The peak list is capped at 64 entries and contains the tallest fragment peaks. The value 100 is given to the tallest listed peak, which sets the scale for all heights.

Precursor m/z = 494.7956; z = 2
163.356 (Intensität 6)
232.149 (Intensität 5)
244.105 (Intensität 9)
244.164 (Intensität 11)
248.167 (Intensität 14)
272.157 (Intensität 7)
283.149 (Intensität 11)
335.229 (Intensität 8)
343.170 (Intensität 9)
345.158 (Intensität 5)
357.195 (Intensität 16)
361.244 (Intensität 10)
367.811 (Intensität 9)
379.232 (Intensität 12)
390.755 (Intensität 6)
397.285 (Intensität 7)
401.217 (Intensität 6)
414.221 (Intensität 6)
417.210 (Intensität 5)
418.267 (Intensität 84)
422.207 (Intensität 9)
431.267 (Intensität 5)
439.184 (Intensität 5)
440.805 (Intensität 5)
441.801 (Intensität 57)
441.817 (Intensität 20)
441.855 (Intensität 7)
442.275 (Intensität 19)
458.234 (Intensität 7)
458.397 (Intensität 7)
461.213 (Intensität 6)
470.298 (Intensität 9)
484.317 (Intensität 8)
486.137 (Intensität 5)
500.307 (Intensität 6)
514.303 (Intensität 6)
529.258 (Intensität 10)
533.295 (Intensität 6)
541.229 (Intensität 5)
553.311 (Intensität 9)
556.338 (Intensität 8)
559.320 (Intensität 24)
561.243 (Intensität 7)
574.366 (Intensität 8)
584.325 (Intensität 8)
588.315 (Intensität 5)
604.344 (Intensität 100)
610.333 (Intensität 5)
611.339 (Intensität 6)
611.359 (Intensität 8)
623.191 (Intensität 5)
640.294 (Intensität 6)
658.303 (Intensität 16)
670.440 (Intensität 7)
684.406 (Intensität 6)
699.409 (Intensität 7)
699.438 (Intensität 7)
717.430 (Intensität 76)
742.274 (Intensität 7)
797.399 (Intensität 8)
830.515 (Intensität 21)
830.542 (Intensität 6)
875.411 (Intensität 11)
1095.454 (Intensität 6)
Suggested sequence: TGLIWGITK
Reliability: 0.99
Competing matches: n/a
Modified residues: none
Elemental formula: C47H77N11O12
Error: +1.3 ppm
Bond coverage: 5 of 8
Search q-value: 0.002
From protein: Probable very-long-chain (3R)-3-hydroxyacyl-CoA dehydratase (SPBC19C2.15c, O14346)
Protein positions: 28-36
Protein's organism: Schizosaccharomyces pombe
Residues the ladder does not order: T1-G2, I7-K9
Ion assignments: 244.164 (a3) | 272.157 (b3) | 361.244 (y3) | 418.267 (y4) | 553.311 (b5-H2O) | 604.344 (y5) | 610.333 (b6-H2O) | 717.430 (y6) | 830.515 (y7)

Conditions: The sample under study is from Schizosaccharomyces pombe 927. The study identifies translational activators (Cbp7, Cbp8) and partners controlling Cytb and Cox1 synthesis in fission yeast mitochondria. cMyc-tagged Cbp7, Mrh5 and Ppr4 were immunoprecipitated from mitochondrial extracts, with an untagged wild type as control, and co-purifying proteins were identified by LC-MS/MS. The sample: material: mitochondria; extract: anti-cMyc immunoprecipitate. Proteins were cut into peptides with trypsin. Data were collected on timsTOF Pro.